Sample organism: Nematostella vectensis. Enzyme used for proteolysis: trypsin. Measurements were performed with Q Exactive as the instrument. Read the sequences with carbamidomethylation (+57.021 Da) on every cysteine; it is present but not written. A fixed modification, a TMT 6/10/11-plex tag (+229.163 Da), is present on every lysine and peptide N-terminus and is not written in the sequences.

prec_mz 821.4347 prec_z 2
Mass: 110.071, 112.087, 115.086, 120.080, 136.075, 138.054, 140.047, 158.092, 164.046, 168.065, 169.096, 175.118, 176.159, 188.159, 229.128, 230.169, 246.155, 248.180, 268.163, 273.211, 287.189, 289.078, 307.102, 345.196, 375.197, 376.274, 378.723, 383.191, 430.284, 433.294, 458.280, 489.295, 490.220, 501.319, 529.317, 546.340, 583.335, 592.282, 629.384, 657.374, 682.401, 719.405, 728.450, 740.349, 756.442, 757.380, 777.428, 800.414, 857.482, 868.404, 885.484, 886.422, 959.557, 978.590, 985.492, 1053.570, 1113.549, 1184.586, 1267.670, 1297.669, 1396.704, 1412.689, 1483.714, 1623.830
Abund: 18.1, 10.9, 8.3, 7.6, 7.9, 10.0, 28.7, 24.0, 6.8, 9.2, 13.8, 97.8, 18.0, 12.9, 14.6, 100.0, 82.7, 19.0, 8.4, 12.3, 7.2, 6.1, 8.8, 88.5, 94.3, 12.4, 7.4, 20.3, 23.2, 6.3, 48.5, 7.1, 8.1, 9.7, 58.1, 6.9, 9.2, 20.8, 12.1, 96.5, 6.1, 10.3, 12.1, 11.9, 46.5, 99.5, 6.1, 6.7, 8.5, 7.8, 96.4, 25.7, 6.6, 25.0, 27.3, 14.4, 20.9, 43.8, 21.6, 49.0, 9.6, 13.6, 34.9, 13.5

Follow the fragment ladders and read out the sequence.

The precursor sits at m/z 821.4347 with charge 2+, so the neutral mass is 1640.855 Da.

y-ion series, C-terminus onward, starting at 19.018 (water plus a proton):
y1 175.118: +156.100 = R
y2 246.155: +71.037 = A
y3 375.197: +129.042 = E
y4 490.220: +115.023 = D
y? 757.380: +267.160 = a gap (residues unknown)
y? 886.422: +129.042 = E
y? 985.492: +99.070 = V
y? 1113.549: +128.057 = Q
y? 1184.586: +71.037 = A
y? 1297.669: +113.083 = L/I
Between the last y ion and the whole peptide (MH+): 344.19 = D with the terminal +229.16

b ions, from the N-terminus, starting at a proton (1.007):
b1 345.196: +344.189 = D with the terminal +229.16
b2 458.280: +113.084 = L/I
b3 529.317: +71.037 = A
b4 657.374: +128.057 = Q
b5 756.442: +99.068 = V
b6 885.484: +129.042 = E
b8 1053.570: +168.086 = a gap, perhaps A + P
b10 1267.670: +214.100 = a gap, perhaps D + V
b11 1396.704: +129.034 = E
Last b -> MH+ - H2O (whole peptide): 227.15 = a gap, perhaps A + R

Across the two ladders, b 1053.570 to the complement of y 490.220: 99.08 = V

What the steps support is DLAQVE{168.086}VDEAR; they leave the rest open. Read L as L or I.

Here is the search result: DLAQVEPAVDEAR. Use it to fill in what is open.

The gap of 168.086 is PA, calculated 168.090.
The peptide's calculated mass is 1640.857 Da.

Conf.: 99%
Peak annotations: 112.087 = imm. R-NH3 | 158.092 = y1-NH3 | 169.096 = int. PA | 175.118 = y1 | 229.128 = y2-NH3 | 230.169 = intact tag | 246.155 = y2 | 268.163 = int. PAV | 345.196 = b1 | 375.197 = y3 | 383.191 = int. PAVD | 430.284 = a2 | 458.280 = b2 | 490.220 = y4 | 501.319 = a3 | 529.317 = b3 | 629.384 = a4 | 657.374 = b4 | 728.450 = a5 | 740.349 = y7-NH3 | 756.442 = b5 | 757.380 = y7 | 868.404 = y8-H2O | 885.484 = b6 | 886.422 = y8 | 985.492 = y9 | 1053.570 = b8 | 1113.549 = y10 | 1184.586 = y11 | 1267.670 = b10 | 1297.669 = y12 | 1396.704 = b11